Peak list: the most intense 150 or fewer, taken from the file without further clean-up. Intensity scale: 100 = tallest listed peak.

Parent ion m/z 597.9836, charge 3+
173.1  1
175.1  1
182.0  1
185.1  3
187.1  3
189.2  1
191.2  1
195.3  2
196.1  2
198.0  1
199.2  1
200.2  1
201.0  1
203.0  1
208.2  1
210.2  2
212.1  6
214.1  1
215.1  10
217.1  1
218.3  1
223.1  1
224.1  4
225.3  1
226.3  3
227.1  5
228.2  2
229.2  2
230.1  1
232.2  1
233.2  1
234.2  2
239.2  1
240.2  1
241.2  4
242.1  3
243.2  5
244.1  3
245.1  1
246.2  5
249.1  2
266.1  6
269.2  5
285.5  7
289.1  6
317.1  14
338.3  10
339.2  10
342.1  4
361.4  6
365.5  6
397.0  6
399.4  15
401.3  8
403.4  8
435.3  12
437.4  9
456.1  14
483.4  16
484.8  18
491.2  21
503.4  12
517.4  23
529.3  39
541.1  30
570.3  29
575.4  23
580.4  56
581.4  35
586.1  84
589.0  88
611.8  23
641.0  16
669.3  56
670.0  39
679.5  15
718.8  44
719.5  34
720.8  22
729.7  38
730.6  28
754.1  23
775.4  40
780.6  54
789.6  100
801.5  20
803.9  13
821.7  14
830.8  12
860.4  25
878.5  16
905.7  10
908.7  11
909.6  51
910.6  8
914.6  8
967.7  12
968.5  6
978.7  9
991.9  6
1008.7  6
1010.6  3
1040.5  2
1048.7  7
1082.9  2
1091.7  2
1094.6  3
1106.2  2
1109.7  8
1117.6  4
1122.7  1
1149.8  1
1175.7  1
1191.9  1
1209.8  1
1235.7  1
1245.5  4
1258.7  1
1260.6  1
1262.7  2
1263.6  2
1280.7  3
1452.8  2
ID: ITYGGDLASIDSSLLTR(+10.01)
Certainty: 0.98
Lower-ranked matches: none
Modified residues: a heavy SILAC label on R17
Chemical formula: C71[13C]6H128N16[15N]4O28
Error: +0.0 ppm
Intensity explained: 22%
Bond coverage: 8 of 16
Protein match: D-3-phosphoglycerate dehydrogenase (serA, A0A0H3KDB7)
Residues: 355-371
Measured neutral mass: 1790.929 Da
Order taken from the database: I1-T2, Y3-G4, G5-S9, D11-S13
Fragment matches: 789.6 y_15^2, 780.6 y_15-18^2, 860.4 b_9-18, 754.1 b_15^2, 801.5 y_7, 641.0 b_13^2, 878.5 b_9, 399.4 y_3, 679.5 y_13^2, 435.3 b_4, 215.1 b_2, 914.6 y_8, 401.3 y_7^2, 269.2 y_2-17, 187.1 a_2, 185.1 y_1, 1280.7 b_13

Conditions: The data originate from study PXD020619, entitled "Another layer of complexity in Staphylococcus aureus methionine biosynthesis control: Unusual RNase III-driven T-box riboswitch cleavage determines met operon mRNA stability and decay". The sample was obtained from Staphylococcus aureus subsp. aureus str. Newman. Conditions of this sample: strain: Newman; material: cells; medium: chemically defined medium without methionine; treatment: methionine addition after methionine deprivation; dose: 10 mM methionine. For digestion, trypsin was used. Fragments were measured at unit resolution, so match them within 0.5 m/z.